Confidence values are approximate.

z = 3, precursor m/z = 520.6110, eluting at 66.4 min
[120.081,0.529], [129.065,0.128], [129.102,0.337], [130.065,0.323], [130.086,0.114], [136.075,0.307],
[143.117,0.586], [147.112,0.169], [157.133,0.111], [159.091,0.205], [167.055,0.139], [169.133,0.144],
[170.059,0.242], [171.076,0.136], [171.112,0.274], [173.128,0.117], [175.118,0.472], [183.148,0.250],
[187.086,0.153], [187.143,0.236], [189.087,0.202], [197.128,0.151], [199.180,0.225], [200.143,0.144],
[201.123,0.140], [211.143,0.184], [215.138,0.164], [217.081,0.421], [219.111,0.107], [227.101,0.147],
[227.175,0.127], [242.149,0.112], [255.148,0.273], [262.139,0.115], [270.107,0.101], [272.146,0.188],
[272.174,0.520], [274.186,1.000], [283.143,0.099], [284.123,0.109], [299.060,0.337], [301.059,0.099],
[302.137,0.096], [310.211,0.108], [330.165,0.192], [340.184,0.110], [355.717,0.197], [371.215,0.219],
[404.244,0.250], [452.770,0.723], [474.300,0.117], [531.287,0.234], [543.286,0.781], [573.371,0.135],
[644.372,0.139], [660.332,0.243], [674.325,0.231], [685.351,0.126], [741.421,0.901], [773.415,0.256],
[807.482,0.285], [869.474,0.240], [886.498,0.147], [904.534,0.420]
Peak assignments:
y2: 274.186
y5: 543.286
Imm-F: 120.081
y1: 175.118
b7: 773.415
b6: 660.332
b8-NH3: 869.474
b5: 531.287
y6: 674.325
y5++: 272.146
b8: 886.498
internal-PEI: 340.184
internal-PGD: 270.107
ID: KTGFPEIIMPGDVR
Conf.: confident, 99%
Modified residues: none
Elemental formula: C70H114N18O20S
Calculated monoisotopic mass: 1558.8177 Da
Precursor mass error: -4.2 ppm
Bonds covered: 7 of 13
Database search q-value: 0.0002
Stretches of unproven order: K1-P5, P10-D12
Likely also present: TDLITLPPHVTVVR (3+, m/z 520.97): b2 217.081, b3 330.165, y4 474.300, y5 573.371, y7 807.482, y8 904.534

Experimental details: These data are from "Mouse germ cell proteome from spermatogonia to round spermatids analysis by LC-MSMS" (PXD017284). organism=Mus musculus. The sample: material: male germ cells; fraction: fraction 4. The proteins had been digested by trypsin. The spectra come from Q Exactive HF, and fragmentation was by HCD.